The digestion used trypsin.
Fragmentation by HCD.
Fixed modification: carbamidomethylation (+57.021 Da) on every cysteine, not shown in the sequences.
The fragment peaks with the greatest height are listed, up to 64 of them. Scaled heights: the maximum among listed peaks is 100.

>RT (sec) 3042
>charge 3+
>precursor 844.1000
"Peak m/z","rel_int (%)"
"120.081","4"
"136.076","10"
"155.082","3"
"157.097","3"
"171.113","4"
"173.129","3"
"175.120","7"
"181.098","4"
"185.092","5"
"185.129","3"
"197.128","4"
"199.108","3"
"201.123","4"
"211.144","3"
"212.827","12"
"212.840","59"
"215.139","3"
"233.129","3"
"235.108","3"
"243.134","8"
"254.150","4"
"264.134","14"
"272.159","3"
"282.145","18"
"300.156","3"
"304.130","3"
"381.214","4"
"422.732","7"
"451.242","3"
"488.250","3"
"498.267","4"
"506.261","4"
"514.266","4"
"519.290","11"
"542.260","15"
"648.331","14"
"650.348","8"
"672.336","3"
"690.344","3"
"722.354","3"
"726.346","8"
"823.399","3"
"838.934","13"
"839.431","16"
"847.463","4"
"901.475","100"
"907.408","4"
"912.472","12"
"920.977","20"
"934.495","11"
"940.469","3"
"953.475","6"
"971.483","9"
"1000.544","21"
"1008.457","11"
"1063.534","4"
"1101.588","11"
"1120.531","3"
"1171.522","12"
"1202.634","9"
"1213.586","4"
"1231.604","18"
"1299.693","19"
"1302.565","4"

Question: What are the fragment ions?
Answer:
- 120.081: immonium F
- 136.076: immonium Y
- 155.082: internal GP
- 157.097: internal VG
- 171.113: internal GL
- 173.129: internal TV-28
- 175.120: y1
- 181.098: internal PT-18
- 185.092: internal SP
- 185.129: b2
- 197.128: internal PV
- 199.108: internal PT
- 201.123: internal TV
- 235.108: internal SF
- 254.150: b3-18
- 264.134: internal PSP-18
- 272.159: b3
- 282.145: internal PSP
- 300.156: internal PTT
- 422.732: y8^2+
- 451.242: y9^2+
- 488.250: b5-18
- 506.261: b5
- 519.290: y5
- 542.260: internal PPSPY
- 648.331: y6
- 650.348: y13^2+
- 672.336: b7-18
- 690.344: b7
- 901.475: y9
- 912.472: y18-17^2+
- 920.977: y18^2+
- 953.475: b10-18
- 971.483: b10
- 1000.544: y10
- 1101.588: y11
- 1202.634: y12
- 1213.586: b12-18
- 1231.604: b12
- 1299.693: y13

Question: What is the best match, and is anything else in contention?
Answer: LASFSPSPPSPYPTTVGPVESSGLR (99%)
Probable second peptide in the scan: GTDIMYTGTLDCWR, 2+, precursor 844.87. Ions: y7 907.408, y8 1008.457, y9 1171.522, y10 1302.565